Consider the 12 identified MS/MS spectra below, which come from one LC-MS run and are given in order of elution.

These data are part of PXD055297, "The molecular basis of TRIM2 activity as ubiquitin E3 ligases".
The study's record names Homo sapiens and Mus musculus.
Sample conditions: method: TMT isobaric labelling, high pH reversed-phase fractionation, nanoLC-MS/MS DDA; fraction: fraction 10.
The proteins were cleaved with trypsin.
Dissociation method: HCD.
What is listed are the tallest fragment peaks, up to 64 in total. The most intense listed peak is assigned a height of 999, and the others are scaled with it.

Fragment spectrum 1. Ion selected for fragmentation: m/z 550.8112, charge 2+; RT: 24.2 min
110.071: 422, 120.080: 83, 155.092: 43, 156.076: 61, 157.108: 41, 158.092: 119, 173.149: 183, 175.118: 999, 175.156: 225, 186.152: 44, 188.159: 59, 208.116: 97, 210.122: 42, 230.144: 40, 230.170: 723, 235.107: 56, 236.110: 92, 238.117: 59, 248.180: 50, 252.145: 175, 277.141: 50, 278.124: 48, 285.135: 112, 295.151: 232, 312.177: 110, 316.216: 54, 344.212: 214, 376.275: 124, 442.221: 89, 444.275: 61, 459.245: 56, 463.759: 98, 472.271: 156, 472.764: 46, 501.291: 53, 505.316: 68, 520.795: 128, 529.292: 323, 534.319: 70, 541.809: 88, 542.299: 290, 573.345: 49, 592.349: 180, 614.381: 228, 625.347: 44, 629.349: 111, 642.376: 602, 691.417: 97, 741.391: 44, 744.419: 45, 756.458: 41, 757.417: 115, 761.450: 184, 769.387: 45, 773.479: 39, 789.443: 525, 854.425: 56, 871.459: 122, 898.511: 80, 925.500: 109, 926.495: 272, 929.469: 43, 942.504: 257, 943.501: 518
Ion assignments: 175.118 (y1 +R) | 312.177 (y2 +H) | 459.245 (y3 +F) | 629.349 (y5 +GL) | 344.212 (b1 +[+229.1629]-N) | 472.271 (b2 +Q) | 529.292 (b3 +G) | 642.376 (b4 +L) | 789.443 (b5 +F) | 926.495 (b6 +H) | 463.759 (b6^2+) | 157.108 (y1-H2O) | 158.092 (y1-NH3) | 295.151 (y2-NH3) | 442.221 (y3-NH3) | 625.347 (b4-NH3) | 316.216 (a1) | 444.275 (a2) | 614.381 (a4) | 761.450 (a5) | 898.511 (a6) | 541.809 (p-H2O^2+) | 542.299 (p-NH3^2+) | 285.135 (int(FH)) | 110.071 (imm H) | 120.080 (imm F) | 230.170 (whole tag)
Ranked matches:
- [+229.1629]-NQGLFHR, probability 99%
Mods: a TMT 6/10/11-plex tag on the N-terminus
Chemical formula: C46[13C]4H78N15[15N]O12
Precursor error: -1.0 ppm
Matched intensity: 64%
Bond coverage: 6 of 6
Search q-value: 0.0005
Measured neutral mass: 1099.608 Da

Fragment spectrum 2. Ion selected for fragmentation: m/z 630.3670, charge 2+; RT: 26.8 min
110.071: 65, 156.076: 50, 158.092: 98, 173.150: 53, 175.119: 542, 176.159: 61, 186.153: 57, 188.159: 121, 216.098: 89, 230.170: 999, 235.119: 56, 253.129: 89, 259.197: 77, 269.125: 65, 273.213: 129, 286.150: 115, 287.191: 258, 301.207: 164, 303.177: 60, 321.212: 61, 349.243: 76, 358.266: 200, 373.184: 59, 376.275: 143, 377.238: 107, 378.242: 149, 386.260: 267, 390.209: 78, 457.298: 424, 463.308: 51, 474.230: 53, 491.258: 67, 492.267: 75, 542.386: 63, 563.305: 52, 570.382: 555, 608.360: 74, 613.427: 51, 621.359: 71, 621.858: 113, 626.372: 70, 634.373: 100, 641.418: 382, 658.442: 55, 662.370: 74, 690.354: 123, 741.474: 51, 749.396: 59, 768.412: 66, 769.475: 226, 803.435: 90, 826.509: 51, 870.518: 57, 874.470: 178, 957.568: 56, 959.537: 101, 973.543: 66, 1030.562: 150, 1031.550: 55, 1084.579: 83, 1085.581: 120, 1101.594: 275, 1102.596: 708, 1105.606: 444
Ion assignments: 175.119 (y1 +R) | 303.177 (y2 +Q) | 390.209 (y3 +S) | 491.258 (y4 +T) | 690.354 (y6 +AQ) | 803.435 (y7 +L) | 874.470 (y8 +A) | 973.543 (y9 +V) | 287.191 (b1 +[+229.1629]-G) | 386.260 (b2 +V) | 457.298 (b3 +A) | 570.382 (b4 +L) | 641.418 (b5 +A) | 769.475 (b6 +Q) | 870.518 (b7 +T) | 158.092 (y1-NH3) | 286.150 (y2-NH3) | 373.184 (y3-NH3) | 474.230 (y4-NH3) | 259.197 (a1) | 358.266 (a2) | 542.386 (a4) | 613.427 (a5) | 621.359 (p-H2O^2+) | 621.858 (p-NH3^2+) | 216.098 (int(SQ)) | 230.170 (whole tag)
Ranked matches:
- [+229.1629]-GVALAQTSQR, probability 99%
Mods: a TMT 6/10/11-plex tag on the N-terminus
Chemical formula: C50[13C]4H95N16[15N]O17
Precursor error: -0.2 ppm
Matched intensity: 56%
Bond coverage: 9 of 9
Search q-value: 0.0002
Measured neutral mass: 1258.719 Da

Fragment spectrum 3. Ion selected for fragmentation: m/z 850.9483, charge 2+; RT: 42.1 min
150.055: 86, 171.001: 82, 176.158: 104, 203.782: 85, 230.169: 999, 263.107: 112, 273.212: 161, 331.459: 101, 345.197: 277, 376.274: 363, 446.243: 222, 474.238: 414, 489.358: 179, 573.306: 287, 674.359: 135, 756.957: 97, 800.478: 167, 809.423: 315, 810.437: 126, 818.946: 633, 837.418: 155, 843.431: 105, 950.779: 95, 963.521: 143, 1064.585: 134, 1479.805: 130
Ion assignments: 376.274 (y1 +K[+229.1629]) | 489.358 (y2 +L) | 345.197 (b1 +[+229.1629]-D) | 474.238 (b2 +E) | 573.306 (b3 +V) | 674.359 (b4 +T) | 837.418 (b5 +Y) | 800.478 (y5-CH4SO) | 1064.585 (y7-CH4SO) | 446.243 (a2) | 809.423 (a5) | 818.946 (p-CH4SO^2+) | 230.169 (whole tag)
Ranked matches:
- [+229.1629]-DEVTYM[+15.9949]NNLK[+229.1629], probability 99%
Mods: a TMT 6/10/11-plex tag on the N-terminus, oxidation on M6 and a TMT 6/10/11-plex tag on K10
Chemical formula: C68[13C]8H123N15[15N]2O24S
Precursor error: -2.1 ppm
Matched intensity: 75%
Bond coverage: 7 of 9
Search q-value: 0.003
Measured neutral mass: 1699.882 Da

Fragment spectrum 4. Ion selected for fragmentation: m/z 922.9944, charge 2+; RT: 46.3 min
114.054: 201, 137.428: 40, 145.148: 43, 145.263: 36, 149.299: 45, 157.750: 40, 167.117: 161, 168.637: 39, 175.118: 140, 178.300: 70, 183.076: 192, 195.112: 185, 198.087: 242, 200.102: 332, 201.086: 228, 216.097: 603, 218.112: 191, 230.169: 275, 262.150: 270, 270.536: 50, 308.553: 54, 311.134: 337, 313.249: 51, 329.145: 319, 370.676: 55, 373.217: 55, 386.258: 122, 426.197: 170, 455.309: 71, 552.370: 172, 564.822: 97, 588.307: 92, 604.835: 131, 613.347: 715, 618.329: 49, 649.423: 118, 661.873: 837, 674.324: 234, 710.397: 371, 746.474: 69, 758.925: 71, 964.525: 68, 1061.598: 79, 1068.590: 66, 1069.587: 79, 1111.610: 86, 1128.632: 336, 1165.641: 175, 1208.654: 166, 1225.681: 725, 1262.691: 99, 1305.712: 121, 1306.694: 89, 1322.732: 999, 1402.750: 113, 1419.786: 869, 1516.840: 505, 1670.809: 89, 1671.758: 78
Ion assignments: 175.118 (y1 +R) | 262.150 (y2 +S) | 674.324 (y5 +PWE) | 1128.632 (y7 +PK[+229.1629]) | 564.822 (y7^2+) | 1225.681 (y8 +P) | 613.347 (y8^2+) | 1322.732 (y9 +P) | 661.873 (y9^2+) | 1419.786 (y10 +P) | 710.397 (y10^2+) | 1516.840 (y11 +P) | 758.925 (y11^2+) | 114.054 (b1 +[+42.0106]-A) | 201.086 (b2 +S) | 329.145 (b3 +Q) | 426.197 (b4 +P) | 1111.610 (y7-NH3) | 1208.654 (y8-NH3) | 604.835 (y8-NH3^2+) | 1305.712 (y9-NH3) | 183.076 (b2-H2O) | 311.134 (b3-H2O) | 167.117 (int(PP-CO)) | 195.112 (int(PP)) | 198.087 (int(SQ-H2O)) | 216.097 (int(SQ)) | 552.370 (int(PPK[+229.1629])) | 649.423 (int(PPPK[+229.1629])) | 746.474 (int(PPPPK[+229.1629])) | 230.169 (whole tag)
Ranked matches:
- [+42.0106]-ASQPPPPPK[+229.1629]PWESR, probability 99%
Mods: acetylation on the N-terminus and a TMT 6/10/11-plex tag on K9
Chemical formula: C82[13C]4H130N21[15N]O23
Precursor error: -2.2 ppm
Matched intensity: 81%
Bond coverage: 10 of 13
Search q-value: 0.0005
Measured neutral mass: 1843.974 Da

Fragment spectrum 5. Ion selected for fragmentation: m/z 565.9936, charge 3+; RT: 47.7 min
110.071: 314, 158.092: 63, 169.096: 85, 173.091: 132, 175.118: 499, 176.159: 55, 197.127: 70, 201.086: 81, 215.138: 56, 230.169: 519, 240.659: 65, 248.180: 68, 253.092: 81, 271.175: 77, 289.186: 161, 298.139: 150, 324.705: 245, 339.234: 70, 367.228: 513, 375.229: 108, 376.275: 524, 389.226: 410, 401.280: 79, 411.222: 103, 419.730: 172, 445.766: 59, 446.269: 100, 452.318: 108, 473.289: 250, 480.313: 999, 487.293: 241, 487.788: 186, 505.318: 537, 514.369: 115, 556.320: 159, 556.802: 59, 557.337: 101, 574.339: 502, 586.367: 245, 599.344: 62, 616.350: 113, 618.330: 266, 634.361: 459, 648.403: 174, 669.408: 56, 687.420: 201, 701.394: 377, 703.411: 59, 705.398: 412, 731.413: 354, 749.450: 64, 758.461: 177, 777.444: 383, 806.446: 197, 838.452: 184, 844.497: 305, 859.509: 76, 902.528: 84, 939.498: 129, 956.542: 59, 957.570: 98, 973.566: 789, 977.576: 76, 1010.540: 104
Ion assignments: 376.275 (y1 +K[+229.1629]) | 505.318 (y2 +E) | 634.361 (y3 +E) | 705.398 (y4 +A) | 806.446 (y5 +T) | 367.228 (b1 +[+229.1629]-H) | 480.313 (b2 +L) | 240.659 (b2^2+) | 289.186 (b3^2+ +P) | 648.403 (b4 +A) | 324.705 (b4^2+) | 777.444 (b5 +E) | 389.226 (b5^2+) | 445.766 (b6^2+ +L) | 616.350 (y3-H2O) | 973.566 (b7-H2O) | 339.234 (a1) | 452.318 (a2) | 749.450 (a5) | 169.096 (int(PA)) | 173.091 (int(TA)) | 197.127 (int(LT-H2O)) | 201.086 (int(AE)) | 215.138 (int(LT)) | 298.139 (int(PAE)) | 411.222 (int(LPAE)) | 110.071 (imm H) | 230.169 (whole tag)
Ranked matches:
- [+229.1629]-HLPAELTAEEK[+229.1629], probability 99%
Mods: a TMT 6/10/11-plex tag on the N-terminus and a TMT 6/10/11-plex tag on K11
Chemical formula: C70[13C]8H128N16[15N]2O23
Precursor error: -1.1 ppm
Matched intensity: 57%
Bond coverage: 10 of 10
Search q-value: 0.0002
Measured neutral mass: 1694.959 Da
Likely co-fragmented peptide: [+229.1629]-TAATIATHDLQAVR, charge 3, m/z 566.32; its peaks: 175.118 (y1) | 473.289 (b3) | 574.339 (b4) | 586.367 (y5) | 687.420 (b5) | 701.394 (y6) | 758.461 (b6) | 838.452 (y7) | 859.509 (b7) | 939.498 (y8) | 1010.540 (y9)

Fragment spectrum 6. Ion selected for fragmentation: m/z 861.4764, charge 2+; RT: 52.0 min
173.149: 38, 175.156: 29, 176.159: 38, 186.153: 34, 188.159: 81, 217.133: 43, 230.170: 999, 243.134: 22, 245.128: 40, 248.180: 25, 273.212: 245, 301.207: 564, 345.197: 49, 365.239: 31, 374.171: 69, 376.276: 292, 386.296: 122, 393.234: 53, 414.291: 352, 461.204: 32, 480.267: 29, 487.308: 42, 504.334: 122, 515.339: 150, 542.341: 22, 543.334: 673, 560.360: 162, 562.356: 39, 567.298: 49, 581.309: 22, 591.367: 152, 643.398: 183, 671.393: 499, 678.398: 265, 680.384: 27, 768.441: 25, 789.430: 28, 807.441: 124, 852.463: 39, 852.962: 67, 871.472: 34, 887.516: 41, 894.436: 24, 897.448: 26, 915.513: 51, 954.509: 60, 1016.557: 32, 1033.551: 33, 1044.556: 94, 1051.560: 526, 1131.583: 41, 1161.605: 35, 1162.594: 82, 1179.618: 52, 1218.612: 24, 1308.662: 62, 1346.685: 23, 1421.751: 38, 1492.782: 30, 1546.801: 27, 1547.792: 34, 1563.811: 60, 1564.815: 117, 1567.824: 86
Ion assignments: 376.276 (y1 +K[+229.1629]) | 504.334 (y2 +Q) | 591.367 (y3 +S) | 678.398 (y4 +S) | 807.441 (y5 +E) | 954.509 (y6 +F) | 1051.560 (y7 +P) | 1179.618 (y8 +Q) | 1308.662 (y9 +E) | 1421.751 (y10 +L) | 301.207 (b1 +[+229.1629]-A) | 414.291 (b2 +L) | 543.334 (b3 +E) | 671.393 (b4 +Q) | 768.441 (b5 +P) | 915.513 (b6 +F) | 1044.556 (b7 +E) | 1131.583 (b8 +S) | 1218.612 (b9 +S) | 1346.685 (b10 +Q) | 487.308 (y2-NH3) | 789.430 (y5-H2O) | 1033.551 (y7-H2O) | 1161.605 (y8-H2O) | 1162.594 (y8-NH3) | 581.309 (y8-H2O^2+) | 273.212 (a1) | 386.296 (a2) | 515.339 (a3) | 643.398 (a4) | 887.516 (a6) | 1016.557 (a7) | 852.962 (p-NH3^2+) | 217.133 (int(PF-CO)) | 243.134 (int(LE)) | 245.128 (int(PF)) | 374.171 (int(PFE)) | 461.204 (int(PFES)) | 230.170 (whole tag)
Ranked matches:
- [+229.1629]-ALEQPFESSQK[+229.1629], probability 99%
Mods: a TMT 6/10/11-plex tag on the N-terminus and a TMT 6/10/11-plex tag on K11
Chemical formula: C71[13C]8H126N16[15N]2O24
Precursor error: -1.1 ppm
Matched intensity: 84%
Bond coverage: 10 of 10
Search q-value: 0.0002
Measured neutral mass: 1720.938 Da

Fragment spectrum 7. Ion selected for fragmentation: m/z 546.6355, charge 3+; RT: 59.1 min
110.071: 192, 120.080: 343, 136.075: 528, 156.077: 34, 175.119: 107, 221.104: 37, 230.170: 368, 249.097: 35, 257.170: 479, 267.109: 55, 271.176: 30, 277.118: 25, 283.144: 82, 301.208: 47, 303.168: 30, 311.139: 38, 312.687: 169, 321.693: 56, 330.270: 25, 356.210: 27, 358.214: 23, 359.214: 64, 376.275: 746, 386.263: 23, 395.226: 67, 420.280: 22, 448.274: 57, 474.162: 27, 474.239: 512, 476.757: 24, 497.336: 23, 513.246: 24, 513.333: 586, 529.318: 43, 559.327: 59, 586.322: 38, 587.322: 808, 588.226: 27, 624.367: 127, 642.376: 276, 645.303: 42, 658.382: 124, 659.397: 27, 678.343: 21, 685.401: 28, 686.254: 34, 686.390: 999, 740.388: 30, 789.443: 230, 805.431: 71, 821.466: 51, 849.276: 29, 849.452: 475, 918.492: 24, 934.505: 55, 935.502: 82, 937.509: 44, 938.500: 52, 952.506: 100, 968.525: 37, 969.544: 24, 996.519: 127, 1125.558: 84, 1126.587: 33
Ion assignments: 376.275 (y1 +K[+229.1629]) | 513.333 (y2 +H) | 257.170 (y2^2+) | 642.376 (y3 +E) | 321.693 (y3^2+) | 789.443 (y4 +F) | 395.226 (y4^2+) | 952.506 (y5 +Y) | 476.757 (y5^2+) | 359.214 (b1 +[+229.1629]-E) | 474.239 (b2 +D) | 587.322 (b3 +L) | 686.390 (b4 +V) | 849.452 (b5 +Y) | 996.519 (b6 +F) | 1125.558 (b7 +E) | 624.367 (y3-H2O) | 312.687 (y3-H2O^2+) | 934.505 (y5-H2O) | 559.327 (a3) | 968.525 (a6) | 249.097 (int(EH-H2O)) | 267.109 (int(EH)) | 277.118 (int(FE)) | 283.144 (int(YF-CO)) | 311.139 (int(YF)) | 110.071 (imm H) | 120.080 (imm F) | 136.075 (imm Y) | 230.170 (whole tag)
Ranked matches:
- [+229.1629]-EDLVYFEHK[+229.1629], probability 99%
Mods: a TMT 6/10/11-plex tag on the N-terminus and a TMT 6/10/11-plex tag on K9
Chemical formula: C71[13C]8H118N14[15N]2O21
Precursor error: -1.2 ppm
Matched intensity: 85%
Bond coverage: 8 of 8
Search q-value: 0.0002
Measured neutral mass: 1636.885 Da

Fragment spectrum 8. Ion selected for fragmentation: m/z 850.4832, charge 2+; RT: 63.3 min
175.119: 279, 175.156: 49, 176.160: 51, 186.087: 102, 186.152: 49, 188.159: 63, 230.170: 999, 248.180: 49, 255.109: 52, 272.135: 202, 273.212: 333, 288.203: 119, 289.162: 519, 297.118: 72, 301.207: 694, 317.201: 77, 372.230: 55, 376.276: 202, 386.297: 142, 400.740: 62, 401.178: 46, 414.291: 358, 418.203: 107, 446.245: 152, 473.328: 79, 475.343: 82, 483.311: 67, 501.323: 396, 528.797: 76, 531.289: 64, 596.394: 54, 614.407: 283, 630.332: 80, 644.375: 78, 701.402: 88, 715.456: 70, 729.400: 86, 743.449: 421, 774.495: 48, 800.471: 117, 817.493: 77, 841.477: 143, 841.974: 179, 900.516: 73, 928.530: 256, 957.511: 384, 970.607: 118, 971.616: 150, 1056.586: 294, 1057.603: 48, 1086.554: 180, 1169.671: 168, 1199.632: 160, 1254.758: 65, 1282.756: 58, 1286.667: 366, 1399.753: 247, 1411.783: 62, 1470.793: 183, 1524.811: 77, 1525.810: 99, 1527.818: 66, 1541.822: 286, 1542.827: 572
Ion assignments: 175.119 (y1 +R) | 289.162 (y2 +N) | 418.203 (y3 +E) | 531.289 (y4 +I) | 644.375 (y5 +L) | 957.511 (y8 +GQQ) | 1086.554 (y9 +E) | 1199.632 (y10 +L) | 1286.667 (y11 +S) | 1399.753 (y12 +L) | 301.207 (b1 +[+229.1629]-A) | 414.291 (b2 +L) | 501.323 (b3 +S) | 614.407 (b4 +L) | 743.449 (b5 +E) | 800.471 (b6 +G) | 928.530 (b7 +Q) | 1056.586 (b8 +Q) | 1169.671 (b9 +L) | 1282.756 (b10 +I) | 272.135 (y2-NH3) | 401.178 (y3-NH3) | 483.311 (b3-H2O) | 596.394 (b4-H2O) | 273.212 (a1) | 386.297 (a2) | 473.328 (a3) | 715.456 (a5) | 1254.758 (a10) | 841.477 (p-H2O^2+) | 841.974 (p-NH3^2+) | 186.087 (int(GQ)) | 230.170 (whole tag)
Ranked matches:
- [+229.1629]-ALSLEGQQLIENR, probability 99%
Mods: a TMT 6/10/11-plex tag on the N-terminus
Chemical formula: C70[13C]4H127N20[15N]O24
Precursor error: +3.0 ppm
Matched intensity: 70%
Bond coverage: 12 of 12
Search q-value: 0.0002
Measured neutral mass: 1698.952 Da

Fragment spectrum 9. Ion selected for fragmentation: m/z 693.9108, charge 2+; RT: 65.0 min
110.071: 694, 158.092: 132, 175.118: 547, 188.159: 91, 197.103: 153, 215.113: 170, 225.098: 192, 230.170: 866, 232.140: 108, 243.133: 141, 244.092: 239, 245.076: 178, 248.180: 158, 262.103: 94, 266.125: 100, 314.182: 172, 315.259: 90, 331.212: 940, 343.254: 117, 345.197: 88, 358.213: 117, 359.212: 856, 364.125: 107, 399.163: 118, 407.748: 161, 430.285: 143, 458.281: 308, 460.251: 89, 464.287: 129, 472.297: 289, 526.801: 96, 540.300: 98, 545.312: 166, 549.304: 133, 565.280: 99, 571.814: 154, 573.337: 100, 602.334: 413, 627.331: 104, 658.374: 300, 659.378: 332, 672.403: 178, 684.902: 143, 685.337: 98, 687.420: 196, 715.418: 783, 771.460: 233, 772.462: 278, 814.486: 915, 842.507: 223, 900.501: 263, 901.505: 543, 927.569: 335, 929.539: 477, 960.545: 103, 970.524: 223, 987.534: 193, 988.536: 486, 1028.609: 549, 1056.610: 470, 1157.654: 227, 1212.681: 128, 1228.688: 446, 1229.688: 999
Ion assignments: 175.118 (y1 +R) | 232.140 (y2 +G) | 331.212 (y3 +V) | 460.251 (y4 +E) | 573.337 (y5 +L) | 672.403 (y6 +V) | 842.507 (y8 +GI) | 929.539 (y9 +S) | 1028.609 (y10 +V) | 359.212 (b1 +[+229.1629]-E) | 458.281 (b2 +V) | 545.312 (b3 +S) | 602.334 (b4 +G) | 715.418 (b5 +I) | 814.486 (b6 +V) | 927.569 (b7 +L) | 1056.610 (b8 +E) | 158.092 (y1-NH3) | 215.113 (y2-NH3) | 314.182 (y3-NH3) | 430.285 (a2) | 687.420 (a5) | 684.902 (p-H2O^2+) | 243.133 (int(LE)) | 230.170 (whole tag)
Ranked matches:
- [+229.1629]-EVSGIVLEVGR, probability 99%
Mods: a TMT 6/10/11-plex tag on the N-terminus
Chemical formula: C58[13C]4H108N15[15N]O19
Precursor error: -0.8 ppm
Matched intensity: 52%
Bond coverage: 10 of 10
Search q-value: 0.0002
Measured neutral mass: 1385.807 Da

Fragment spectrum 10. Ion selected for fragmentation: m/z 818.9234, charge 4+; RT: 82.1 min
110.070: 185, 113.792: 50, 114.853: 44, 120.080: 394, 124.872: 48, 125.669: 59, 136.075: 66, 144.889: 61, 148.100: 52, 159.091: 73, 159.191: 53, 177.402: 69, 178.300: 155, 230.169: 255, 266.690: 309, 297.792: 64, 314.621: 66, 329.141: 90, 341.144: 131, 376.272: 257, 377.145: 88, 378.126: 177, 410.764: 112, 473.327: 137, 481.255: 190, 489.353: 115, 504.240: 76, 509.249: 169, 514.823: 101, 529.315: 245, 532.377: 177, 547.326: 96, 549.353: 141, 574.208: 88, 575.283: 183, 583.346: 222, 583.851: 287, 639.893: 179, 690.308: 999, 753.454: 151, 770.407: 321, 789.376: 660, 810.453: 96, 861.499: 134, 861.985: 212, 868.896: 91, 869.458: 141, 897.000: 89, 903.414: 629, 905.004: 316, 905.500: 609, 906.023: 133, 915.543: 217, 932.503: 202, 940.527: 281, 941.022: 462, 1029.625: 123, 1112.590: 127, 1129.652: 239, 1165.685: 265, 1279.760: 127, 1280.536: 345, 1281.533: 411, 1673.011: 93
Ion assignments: 376.272 (y1 +K[+229.1629]) | 473.327 (y2 +P) | 915.543 (y6) | 514.823 (y7^2+ +L) | 1165.685 (y8 +H) | 583.346 (y8^2+) | 639.893 (y9^2+ +L) | 753.454 (y11^2+ +NL) | 861.499 (y13^2+ +SE) | 905.004 (y14^2+ +S) | 940.527 (y15^2+ +A) | 575.283 (b3 +[+229.1629]-ETD) | 690.308 (b4 +D) | 789.376 (b5 +V) | 903.414 (b6 +N) | 1280.536 (b9 +FDD) | 329.141 (int(DVN)) | 377.145 (int(NFD)) | 378.126 (int(FDD)) | 110.070 (imm H) | 120.080 (imm F) | 230.169 (whole tag) | 583.851 (y8^2+ iso1) | 905.500 (y14^2+ iso1) | 941.022 (y15^2+ iso1) | 1281.533 (b9 iso1)
Ranked matches:
- [+229.1629]-ETDDVNFDDIASSENLLHLTANRPK[+229.1629], probability 99%
Mods: a TMT 6/10/11-plex tag on the N-terminus and a TMT 6/10/11-plex tag on K25
Chemical formula: C135[13C]8H228N36[15N]2O49
Precursor error: -2.5 ppm
Matched intensity: 63%
Bond coverage: 15 of 24
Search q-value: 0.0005
Measured neutral mass: 3271.664 Da

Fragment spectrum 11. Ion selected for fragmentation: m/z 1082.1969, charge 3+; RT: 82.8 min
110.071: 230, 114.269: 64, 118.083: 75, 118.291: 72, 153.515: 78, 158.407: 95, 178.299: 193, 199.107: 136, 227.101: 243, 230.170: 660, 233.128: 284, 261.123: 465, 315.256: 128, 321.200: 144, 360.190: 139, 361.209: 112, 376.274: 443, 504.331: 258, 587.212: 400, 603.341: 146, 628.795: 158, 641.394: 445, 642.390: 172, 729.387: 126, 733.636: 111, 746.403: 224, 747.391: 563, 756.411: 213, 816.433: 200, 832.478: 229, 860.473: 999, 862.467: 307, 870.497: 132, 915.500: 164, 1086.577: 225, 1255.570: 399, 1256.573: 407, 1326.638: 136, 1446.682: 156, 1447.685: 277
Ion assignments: 376.274 (y1 +K[+229.1629]) | 504.331 (y2 +Q) | 641.394 (y3 +H) | 321.200 (y3^2+) | 756.411 (y4 +D) | 1255.570 (y9) | 1326.638 (y10 +A) | 361.209 (b1 +[+229.1629]-M) | 603.341 (b3 +LE) | 747.391 (b5 +SG) | 860.473 (b6 +L) | 1086.577 (b8 +PE) | 1446.682 (b11 +MND) | 729.387 (b5-H2O) | 832.478 (a6) | 199.107 (int(PE-CO)) | 227.101 (int(PE)) | 233.128 (int(PY-CO)) | 261.123 (int(PY)) | 360.190 (int(PYV)) | 587.212 (int(PEMND)) | 110.071 (imm H) | 230.170 (whole tag) | 1256.573 (y9 iso1)
Ranked matches:
- [+229.1629]-MLESGLPEMNDPYVLAPGDDDDHQK[+229.1629], probability 90%
Mods: a TMT 6/10/11-plex tag on the N-terminus and a TMT 6/10/11-plex tag on K25
Chemical formula: C134[13C]8H220N32[15N]2O48S2
Precursor error: +6.7 ppm
Matched intensity: 76%
Bond coverage: 12 of 24
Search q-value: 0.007
Measured neutral mass: 3243.569 Da

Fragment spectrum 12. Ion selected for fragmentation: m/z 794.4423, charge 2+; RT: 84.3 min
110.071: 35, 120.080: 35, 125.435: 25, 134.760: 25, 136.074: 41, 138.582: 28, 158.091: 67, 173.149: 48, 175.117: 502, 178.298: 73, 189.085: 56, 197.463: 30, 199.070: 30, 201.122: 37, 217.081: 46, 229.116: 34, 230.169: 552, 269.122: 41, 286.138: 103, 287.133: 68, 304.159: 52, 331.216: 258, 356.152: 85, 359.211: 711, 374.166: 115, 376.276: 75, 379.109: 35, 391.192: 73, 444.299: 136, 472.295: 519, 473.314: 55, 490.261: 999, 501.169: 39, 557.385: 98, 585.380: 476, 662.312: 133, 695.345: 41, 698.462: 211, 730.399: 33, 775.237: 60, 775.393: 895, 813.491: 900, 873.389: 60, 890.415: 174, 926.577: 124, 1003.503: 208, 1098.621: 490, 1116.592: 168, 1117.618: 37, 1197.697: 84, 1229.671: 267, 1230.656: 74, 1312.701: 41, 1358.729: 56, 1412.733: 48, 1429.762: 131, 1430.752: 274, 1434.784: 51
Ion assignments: 175.117 (y1 +R) | 304.159 (y2 +E) | 391.192 (y3 +S) | 490.261 (y4 +V) | 662.312 (y6 +GD) | 775.393 (y7 +I) | 890.415 (y8 +D) | 1003.503 (y9 +L) | 1116.592 (y10 +L) | 1229.671 (y11 +L) | 359.211 (b1 +[+229.1629]-E) | 472.295 (b2 +L) | 585.380 (b3 +L) | 698.462 (b4 +L) | 813.491 (b5 +D) | 926.577 (b6 +I) | 1098.621 (b8 +GD) | 1197.697 (b9 +V) | 158.091 (y1-NH3) | 287.133 (y2-NH3) | 374.166 (y3-NH3) | 873.389 (y8-NH3) | 331.216 (a1) | 444.299 (a2) | 557.385 (a3) | 189.085 (int(SE-CO)) | 199.070 (int(SE-H2O)) | 201.122 (int(LD-CO)) | 217.081 (int(SE)) | 229.116 (int(LD)) | 286.138 (int(DIG)) | 230.169 (whole tag)
Ranked matches:
- [+229.1629]-ELLLDIGDVSER, probability 99%
Mods: a TMT 6/10/11-plex tag on the N-terminus
Chemical formula: C66[13C]4H119N16[15N]O24
Precursor error: -1.1 ppm
Matched intensity: 85%
Bond coverage: 10 of 11
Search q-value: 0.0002
Measured neutral mass: 1586.870 Da